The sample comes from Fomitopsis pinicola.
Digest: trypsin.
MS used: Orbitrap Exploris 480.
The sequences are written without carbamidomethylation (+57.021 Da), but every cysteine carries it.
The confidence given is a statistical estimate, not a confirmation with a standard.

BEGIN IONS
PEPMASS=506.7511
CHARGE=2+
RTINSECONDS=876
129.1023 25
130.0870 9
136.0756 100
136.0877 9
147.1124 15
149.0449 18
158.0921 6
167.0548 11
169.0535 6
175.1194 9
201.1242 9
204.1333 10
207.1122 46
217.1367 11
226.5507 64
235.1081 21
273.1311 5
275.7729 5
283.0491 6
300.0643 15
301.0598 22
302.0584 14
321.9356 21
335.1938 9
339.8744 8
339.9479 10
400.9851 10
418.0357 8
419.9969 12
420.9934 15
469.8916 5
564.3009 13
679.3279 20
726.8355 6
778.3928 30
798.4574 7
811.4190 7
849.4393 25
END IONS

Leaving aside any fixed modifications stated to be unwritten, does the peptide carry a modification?
The answer is no.

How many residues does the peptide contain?
9 residues.

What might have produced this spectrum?
YAVDTQSTK, probability 99%

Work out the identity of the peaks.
{"147.1124": "y(1)", "335.1938": "y(3)", "564.3009": "y(5)", "679.3279": "y(6)", "778.3928": "y(7)", "849.4393": "y(8)", "235.1081": "b(2)", "129.1023": "y(1)-H2O", "130.0870": "y(1)-NH3", "207.1122": "a(2)", "136.0756": "immonium Y"}

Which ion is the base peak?
The ion immonium Y accounts for m/z 136.0756: the immonium ion of tyrosine.